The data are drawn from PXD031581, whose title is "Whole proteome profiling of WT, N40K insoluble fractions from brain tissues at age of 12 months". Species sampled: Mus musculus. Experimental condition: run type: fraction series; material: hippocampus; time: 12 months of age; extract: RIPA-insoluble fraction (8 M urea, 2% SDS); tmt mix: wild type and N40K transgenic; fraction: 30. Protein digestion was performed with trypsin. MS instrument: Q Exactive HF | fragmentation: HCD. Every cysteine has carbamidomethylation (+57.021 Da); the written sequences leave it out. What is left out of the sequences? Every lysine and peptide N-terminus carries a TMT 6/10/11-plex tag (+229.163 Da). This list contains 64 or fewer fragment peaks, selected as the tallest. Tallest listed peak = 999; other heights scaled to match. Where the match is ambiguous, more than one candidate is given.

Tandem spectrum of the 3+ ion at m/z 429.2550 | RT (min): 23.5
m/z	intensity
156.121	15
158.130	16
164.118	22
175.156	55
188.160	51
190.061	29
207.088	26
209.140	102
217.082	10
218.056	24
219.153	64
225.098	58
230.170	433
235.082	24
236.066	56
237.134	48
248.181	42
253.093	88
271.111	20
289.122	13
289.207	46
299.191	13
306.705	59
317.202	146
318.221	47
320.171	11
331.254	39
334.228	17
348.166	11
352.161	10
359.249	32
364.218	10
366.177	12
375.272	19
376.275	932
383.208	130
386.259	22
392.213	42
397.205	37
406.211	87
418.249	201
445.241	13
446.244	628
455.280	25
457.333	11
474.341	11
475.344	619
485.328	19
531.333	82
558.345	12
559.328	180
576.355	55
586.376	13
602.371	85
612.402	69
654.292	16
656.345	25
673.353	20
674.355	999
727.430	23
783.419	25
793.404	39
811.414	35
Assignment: SEIDHVK
Conf.: 0.99
Chemical formula: C51[13C]8H98N12[15N]2O17
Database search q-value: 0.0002
Residues whose order the peaks leave open: none
Peak identities: int(HV-CO) (209.140), int(DH-CO) (225.098), whole tag (230.170), int(HV) (237.134), int(DH) (253.093), a1 (289.207), y3^2+ (306.705), b1 (317.202), int(DHV) (352.161), y1-NH3 (359.249), y4^2+ (364.218), int(IDH) (366.177), y1 (376.275), b5-H2O^2+ (397.205), b5^2+ (406.211), a2 (418.249), b2 (446.244), y2-H2O (457.333), y2 (475.344), a3 (531.333), b3 (559.328), y3 (612.402), b4-H2O (656.345), b4 (674.355), y4 (727.430), a5 (783.419), b5-H2O (793.404), b5 (811.414)